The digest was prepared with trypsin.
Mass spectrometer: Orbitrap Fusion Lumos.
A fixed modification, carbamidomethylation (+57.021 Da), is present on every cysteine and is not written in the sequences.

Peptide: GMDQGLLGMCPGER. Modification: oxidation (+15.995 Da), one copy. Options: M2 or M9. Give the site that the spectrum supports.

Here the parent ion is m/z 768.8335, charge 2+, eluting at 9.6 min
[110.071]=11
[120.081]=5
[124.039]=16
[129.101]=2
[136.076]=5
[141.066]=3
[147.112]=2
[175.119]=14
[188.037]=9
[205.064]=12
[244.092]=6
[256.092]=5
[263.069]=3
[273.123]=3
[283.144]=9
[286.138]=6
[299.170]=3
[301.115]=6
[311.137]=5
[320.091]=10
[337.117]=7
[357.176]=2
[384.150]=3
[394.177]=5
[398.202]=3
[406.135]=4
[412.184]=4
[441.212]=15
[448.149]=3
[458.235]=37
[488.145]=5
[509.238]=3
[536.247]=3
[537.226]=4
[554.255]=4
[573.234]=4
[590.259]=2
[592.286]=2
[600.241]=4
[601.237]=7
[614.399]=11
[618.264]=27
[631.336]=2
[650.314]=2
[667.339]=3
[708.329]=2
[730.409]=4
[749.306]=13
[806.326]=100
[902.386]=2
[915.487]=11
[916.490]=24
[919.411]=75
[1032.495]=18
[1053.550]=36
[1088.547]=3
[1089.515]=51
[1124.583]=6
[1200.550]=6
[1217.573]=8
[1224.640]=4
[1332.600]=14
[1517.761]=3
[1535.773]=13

It is on M2, making the peptide GM(+15.99)DQGLLGMCPGER. A fit to y7 at 806.326, y9 at 1032.495 and y10 at 1089.515 is obtained with M2 and not with M9.

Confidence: very strong, 99%
Labelled peaks: b2-CH4SO (141.066) | y1 (175.119) | b2 (205.064) | int DQ (244.092) | b3-CH4SO (256.092) | int M(+15.99)D (263.069) | int QGL (299.170) | int DQG (301.115) | b3 (320.091) | b4-CH4SO (384.150) | y4-NH3 (441.212) | b4 (448.149) | y4 (458.235) | b5-NH3 (488.145) | b6-CH4SO (554.255) | b6-H2O (600.241) | b7-CH4SO (667.339) | y6 (749.306) | y7 (806.326) | y9 (1032.495) | y10 (1089.515) | y11-NH3 (1200.550) | y11 (1217.573) | y12 (1332.600)